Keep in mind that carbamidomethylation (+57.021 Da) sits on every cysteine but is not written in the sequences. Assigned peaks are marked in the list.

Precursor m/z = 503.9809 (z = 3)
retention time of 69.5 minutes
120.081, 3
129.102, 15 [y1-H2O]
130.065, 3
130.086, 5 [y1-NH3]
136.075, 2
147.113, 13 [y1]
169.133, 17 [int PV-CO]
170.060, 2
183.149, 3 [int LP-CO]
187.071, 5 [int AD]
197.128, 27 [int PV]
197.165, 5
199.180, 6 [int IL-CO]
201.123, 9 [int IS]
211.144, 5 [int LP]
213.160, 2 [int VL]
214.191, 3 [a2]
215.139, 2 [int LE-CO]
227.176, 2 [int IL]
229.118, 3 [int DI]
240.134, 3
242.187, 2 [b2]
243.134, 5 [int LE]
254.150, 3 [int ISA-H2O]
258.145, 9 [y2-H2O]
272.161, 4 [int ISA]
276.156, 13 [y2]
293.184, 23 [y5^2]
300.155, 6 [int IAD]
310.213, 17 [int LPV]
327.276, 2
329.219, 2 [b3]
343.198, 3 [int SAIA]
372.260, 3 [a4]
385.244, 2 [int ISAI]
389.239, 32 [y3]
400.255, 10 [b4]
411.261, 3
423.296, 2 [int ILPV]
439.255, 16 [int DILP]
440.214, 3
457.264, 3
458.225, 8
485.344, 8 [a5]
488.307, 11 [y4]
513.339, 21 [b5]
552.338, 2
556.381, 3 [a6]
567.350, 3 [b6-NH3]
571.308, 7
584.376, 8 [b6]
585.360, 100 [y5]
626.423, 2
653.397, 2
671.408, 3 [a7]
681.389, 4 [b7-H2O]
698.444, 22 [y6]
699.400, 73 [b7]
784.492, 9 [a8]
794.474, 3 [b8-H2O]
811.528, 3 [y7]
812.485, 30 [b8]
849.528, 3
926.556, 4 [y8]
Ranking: {"KISAIADILPVLEK": "99%"}
Modified residues: none
Calculated mass: 1508.9178 Da
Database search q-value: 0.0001
Residues the ladder does not order: K1-I2

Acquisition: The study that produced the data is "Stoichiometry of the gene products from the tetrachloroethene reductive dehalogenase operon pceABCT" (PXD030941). The sample is from Dehalobacter restrictus. Digestion enzyme: trypsin. MS/MS on Orbitrap Exploris 480, fragmentation by HCD.